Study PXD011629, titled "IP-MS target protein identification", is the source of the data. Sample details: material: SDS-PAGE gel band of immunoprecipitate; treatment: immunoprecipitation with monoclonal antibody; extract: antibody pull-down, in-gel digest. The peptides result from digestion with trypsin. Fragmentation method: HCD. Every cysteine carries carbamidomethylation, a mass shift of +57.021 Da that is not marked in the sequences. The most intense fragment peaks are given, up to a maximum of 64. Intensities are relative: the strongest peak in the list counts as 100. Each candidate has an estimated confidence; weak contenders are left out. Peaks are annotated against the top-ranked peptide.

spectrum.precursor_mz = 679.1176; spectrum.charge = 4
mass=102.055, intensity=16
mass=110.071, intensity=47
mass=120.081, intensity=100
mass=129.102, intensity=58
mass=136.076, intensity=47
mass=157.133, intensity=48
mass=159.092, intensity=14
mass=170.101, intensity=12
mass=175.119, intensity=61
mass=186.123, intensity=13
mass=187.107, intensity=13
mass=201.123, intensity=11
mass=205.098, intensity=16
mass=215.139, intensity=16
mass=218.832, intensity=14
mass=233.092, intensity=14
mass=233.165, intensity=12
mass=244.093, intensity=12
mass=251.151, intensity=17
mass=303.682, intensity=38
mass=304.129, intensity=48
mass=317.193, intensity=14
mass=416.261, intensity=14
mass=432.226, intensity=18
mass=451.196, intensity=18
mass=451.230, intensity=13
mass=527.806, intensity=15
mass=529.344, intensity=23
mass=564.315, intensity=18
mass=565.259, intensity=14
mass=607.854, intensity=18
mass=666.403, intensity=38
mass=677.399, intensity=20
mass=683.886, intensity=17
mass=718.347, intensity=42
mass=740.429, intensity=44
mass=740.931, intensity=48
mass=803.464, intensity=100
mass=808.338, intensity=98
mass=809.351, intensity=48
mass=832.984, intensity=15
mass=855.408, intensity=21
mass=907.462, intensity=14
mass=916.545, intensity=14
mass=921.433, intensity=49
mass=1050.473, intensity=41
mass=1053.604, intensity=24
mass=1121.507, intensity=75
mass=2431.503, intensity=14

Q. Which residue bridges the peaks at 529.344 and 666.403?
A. It works out to 137.059, which fits histidine (H) (residue mass 137.059).

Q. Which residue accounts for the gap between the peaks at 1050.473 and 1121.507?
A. The gap equals 71.034 and corresponds to alanine (A), which has a residue mass of 71.037.

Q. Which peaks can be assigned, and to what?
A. y1 +R = 175.119, y3 +LQ = 416.261, y4 +I = 529.344, y5 +H = 666.403, y6 +H = 803.464, y7 +L = 916.545, y8 +H = 1053.604, y11^2 +DVV = 683.886, y12^2 +L = 740.429, b2 +KG = 186.123, b5 +YSE = 565.259, b7 +QD = 808.338, b8 +L = 921.433, b9 +E = 1050.473, b10 +A = 1121.507, int. QD = 244.093, int. HL = 251.151, int. DVVH = 451.230, imm(E) = 102.055, imm(H) = 110.071, imm(Y) = 136.076, y12^2 isotope = 740.931

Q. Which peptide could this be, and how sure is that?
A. KGYSEQDLEAILDVVHLHHILQR [99%]

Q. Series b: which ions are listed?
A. b2, b5, b7, b8, b9 and b10.